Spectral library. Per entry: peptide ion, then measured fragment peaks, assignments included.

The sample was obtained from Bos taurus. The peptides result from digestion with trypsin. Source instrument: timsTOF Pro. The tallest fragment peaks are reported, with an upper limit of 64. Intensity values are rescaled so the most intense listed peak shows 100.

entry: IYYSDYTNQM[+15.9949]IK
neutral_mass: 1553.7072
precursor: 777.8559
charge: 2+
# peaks
249.157|26 [a2]
250.103|5
277.154|30 [b2]
299.131|8
299.139|5
328.125|7
328.133|5
366.125|8 [YSD internal]
396.147|5
396.196|5
408.229|6
440.221|7 [b3]
499.262|9
506.219|10 [y8-NH3 2+]
527.210|6
528.763|6
529.184|21
529.224|16
535.288|21 [y4]
555.780|11
558.259|7 [y9 2+]
628.321|5
630.777|19 [y10-H2O 2+]
639.784|21 [y10 2+]
640.778|16
643.270|5
649.325|23 [y5]
664.250|12
686.393|10
711.296|12
726.268|8
750.371|58 [y6]
759.323|5
759.354|7
760.837|5
769.378|13
770.353|5
793.301|5
811.380|7
849.441|13 [y7-CH4SO]
873.333|6
879.397|10
888.492|5
894.414|5
911.435|9
913.413|8
913.437|46 [y7]
964.465|7 [y8-CH4SO]
1021.356|6
1025.523|13
1028.464|44 [y8]
1051.496|19 [y9-CH4SO]
1098.511|6
1109.558|10
1115.492|100 [y9]
1214.559|7 [y10-CH4SO]
1249.522|9
1262.554|5
1272.625|8
1273.577|15
1278.555|61 [y10]
1441.612|28
1441.617|5 [y11]
1553.694|27
END
Match confidence: 99%

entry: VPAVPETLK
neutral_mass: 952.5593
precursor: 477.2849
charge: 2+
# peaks
260.196|2 [y2]
268.164|3 [b3]
270.184|2
282.962|2
284.154|2
295.716|2
298.778|2
303.791|3
308.194|2
311.147|3
314.863|2
328.145|7 [PET internal]
328.790|2
330.781|2
330.809|2
339.234|2 [a4]
345.834|2
354.766|2
359.708|2
359.759|2
361.271|2
362.247|2
367.229|2 [b4]
376.802|3
377.813|2
378.830|2
396.812|2
397.209|2
405.746|3
413.237|4
423.217|7
427.213|2 [VPET internal]
427.236|2
427.749|16 [y8 2+]
428.269|2
435.802|2
453.230|2
460.235|2
480.242|6
490.287|4 [y4]
494.261|2
498.257|2
506.256|2
513.305|1
540.296|2
569.325|4 [y5-H2O]
577.302|2
587.336|100 [y5]
587.379|2
595.306|6 [PAVPET internal]
609.327|1
645.365|2
665.397|2
668.386|4 [y6-H2O]
686.402|27 [y6]
690.378|2
739.434|4 [y7-H2O]
741.272|2
757.440|39 [y7]
758.456|2
759.449|4
854.489|17 [y8]
855.692|2
881.460|6
END
Match confidence: 99%